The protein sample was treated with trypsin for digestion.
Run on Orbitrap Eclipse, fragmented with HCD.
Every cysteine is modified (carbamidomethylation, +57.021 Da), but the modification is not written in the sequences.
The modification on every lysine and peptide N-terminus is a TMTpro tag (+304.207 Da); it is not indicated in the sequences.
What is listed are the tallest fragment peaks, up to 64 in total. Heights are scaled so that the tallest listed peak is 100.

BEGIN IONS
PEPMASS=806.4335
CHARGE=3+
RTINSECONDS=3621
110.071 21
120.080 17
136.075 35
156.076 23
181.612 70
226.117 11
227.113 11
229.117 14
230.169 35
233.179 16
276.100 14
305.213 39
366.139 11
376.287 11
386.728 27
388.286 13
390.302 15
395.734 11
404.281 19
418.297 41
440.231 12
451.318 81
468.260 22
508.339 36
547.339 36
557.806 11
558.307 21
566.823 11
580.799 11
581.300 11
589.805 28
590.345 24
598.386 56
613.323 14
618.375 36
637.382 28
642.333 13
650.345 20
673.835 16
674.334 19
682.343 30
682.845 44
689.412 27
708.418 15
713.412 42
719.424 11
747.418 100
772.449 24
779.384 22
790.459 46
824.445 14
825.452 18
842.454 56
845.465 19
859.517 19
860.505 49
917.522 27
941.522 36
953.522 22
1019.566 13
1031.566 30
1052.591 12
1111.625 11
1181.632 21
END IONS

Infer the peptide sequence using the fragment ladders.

For the precursor at m/z 806.4335 in charge state 3+, the neutral mass is 2416.279 Da.

Reading the y ions from the C-terminus, with water plus a proton (19.018) as the start:
y1 451.318: +432.300 = K(+304.21)
y2 598.386: +147.068 = F
y3 713.412: +115.026 = D
y4 842.454: +129.042 = E
y5 941.522: +99.068 = V
y7 1111.625: +170.103 = possibly A + V, or G + L/I (order not shown)
Last y ion to whole peptide (MH+): 1305.66 = a gap (residues unknown)

b ions, from the N-terminus, starting at a proton (1.007):
b1 418.297: +417.290 = L/I with the terminal +304.21
b2 547.339: +129.042 = E
b3 618.375: +71.036 = A
b4 747.418: +129.043 = E
b5 860.505: +113.087 = L/I
b6 917.522: +57.017 = G
b7 1031.566: +114.044 = N

From b 1031.566, y 1111.625 and the neutral mass: 275.10 = possibly M(+15.99) + Q (order not shown)

What the steps support is LEAELGN[gap 275.10][gap 170.103]VEDFK; they leave the rest open. I and L are not distinguished.

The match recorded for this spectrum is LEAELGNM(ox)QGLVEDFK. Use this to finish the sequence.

275.10: M(ox)Q, 275.094 by calculation
170.103: GL, 170.106 by calculation
The whole peptide comes to 2416.281 Da, against 2416.279 measured.

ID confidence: 99%
Labelled peaks: [(451.318, "y1"), (598.386, "y2"), (713.412, "y3"), (842.454, "y4"), (941.522, "y5"), (1111.625, "y7"), (418.297, "b1"), (547.339, "b2"), (618.375, "b3"), (747.418, "b4"), (860.505, "b5"), (917.522, "b6"), (1031.566, "b7"), (824.445, "y4-H2O"), (390.302, "a1"), (719.424, "a4"), (229.117, "int VE"), (276.100, "int M(ox)Q"), (120.080, "imm. F"), (305.213, "whole tag")]